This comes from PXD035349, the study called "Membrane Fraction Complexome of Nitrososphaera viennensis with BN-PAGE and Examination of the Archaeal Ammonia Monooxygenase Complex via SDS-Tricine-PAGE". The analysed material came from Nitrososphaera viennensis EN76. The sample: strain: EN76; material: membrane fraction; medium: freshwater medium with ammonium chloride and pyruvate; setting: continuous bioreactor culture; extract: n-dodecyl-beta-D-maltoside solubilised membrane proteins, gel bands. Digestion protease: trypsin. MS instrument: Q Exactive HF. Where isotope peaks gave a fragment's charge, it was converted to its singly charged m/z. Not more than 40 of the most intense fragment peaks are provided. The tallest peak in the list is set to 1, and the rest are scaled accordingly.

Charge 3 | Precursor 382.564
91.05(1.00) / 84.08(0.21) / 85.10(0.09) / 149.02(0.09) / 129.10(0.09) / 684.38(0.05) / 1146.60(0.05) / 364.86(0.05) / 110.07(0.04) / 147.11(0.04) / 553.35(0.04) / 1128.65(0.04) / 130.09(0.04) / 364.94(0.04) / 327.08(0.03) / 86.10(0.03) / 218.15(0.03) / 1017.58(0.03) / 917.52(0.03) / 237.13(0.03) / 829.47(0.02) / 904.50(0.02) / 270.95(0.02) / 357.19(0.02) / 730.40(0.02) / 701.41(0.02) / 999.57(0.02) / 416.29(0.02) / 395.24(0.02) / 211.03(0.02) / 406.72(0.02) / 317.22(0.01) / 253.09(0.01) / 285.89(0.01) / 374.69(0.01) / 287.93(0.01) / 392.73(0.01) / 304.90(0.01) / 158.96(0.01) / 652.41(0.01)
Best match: KLDHVHVVAK
Estimated probability: 99%
PTMs: none
Chemical formula: C52H88N16O13
Calculated monoisotopic mass: 1144.6717 Da
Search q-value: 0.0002
From protein: Putative FeS assembly ATPase SufC (sufC, A0A060HL39)
Measured neutral mass: 1144.670 Da
Residues the ladder does not order: none
What each peak is:
- immonium K-NH3, 84.08
- y1-H2O, 129.10
- immonium H, 110.07
- y1, 147.11
- y5, 553.35
- y1-NH3, 130.09
- immonium L/I, 86.10
- y2, 218.15
- y9, 1017.58
- b7, 829.47
- y8, 904.50
- b6-NH3++, 357.19
- b6, 730.40
- b9, 999.57
- y4, 416.29
- y7++, 395.24
- b7-NH3++, 406.72
- y3, 317.22
- y6, 652.41